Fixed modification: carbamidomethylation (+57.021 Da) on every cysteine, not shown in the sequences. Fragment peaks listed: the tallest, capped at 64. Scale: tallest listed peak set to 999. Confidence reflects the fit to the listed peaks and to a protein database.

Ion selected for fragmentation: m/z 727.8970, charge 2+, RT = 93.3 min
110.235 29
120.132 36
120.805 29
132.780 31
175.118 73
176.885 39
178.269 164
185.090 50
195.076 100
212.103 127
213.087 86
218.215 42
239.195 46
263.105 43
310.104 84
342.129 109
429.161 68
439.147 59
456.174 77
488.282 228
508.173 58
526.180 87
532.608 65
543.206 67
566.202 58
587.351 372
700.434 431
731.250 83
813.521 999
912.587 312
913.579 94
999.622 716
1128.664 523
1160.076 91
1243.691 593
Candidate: NPDESVLLVAIER
ID confidence: confident, 99%
Other candidates: none
Molecular formula: C63H107N17O22
Precursor mass error: +1.2 ppm
Explained intensity: 85%
Bond coverage: 9 of 12
Protein's organism: Staphylococcus aureus
Peak assignments:
| m/z | ion |
|---|---|
| 175.118 | y1 |
| 185.090 | int. PD-28 |
| 195.076 | b2-17 |
| 212.103 | b2 |
| 213.087 | int. PD |
| 310.104 | b3-17 |
| 342.129 | int. PDE |
| 429.161 | int. PDES |
| 439.147 | b4-17 |
| 456.174 | b4 |
| 488.282 | y4 |
| 526.180 | b5-17 |
| 543.206 | b5 |
| 587.351 | y5 |
| 700.434 | y6 |
| 813.521 | y7 |
| 912.587 | y8 |
| 999.622 | y9 |
| 1128.664 | y10 |
| 1243.691 | y11 |

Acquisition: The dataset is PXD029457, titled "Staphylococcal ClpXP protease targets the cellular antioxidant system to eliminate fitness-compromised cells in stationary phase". Derived from Staphylococcus aureus. 100 µg protein reduced (DTT), alkylated (iodoacetamide), trypsin digested, C18 cleaned; 500 ng on 50 cm PepMap C18 nanoLC, 155 min gradient; Orbitrap Fusion Lumos DDA, HCD, MS1 120k, MS2 30k. Proteolytic enzyme: trypsin. MS instrument: Orbitrap Fusion Lumos.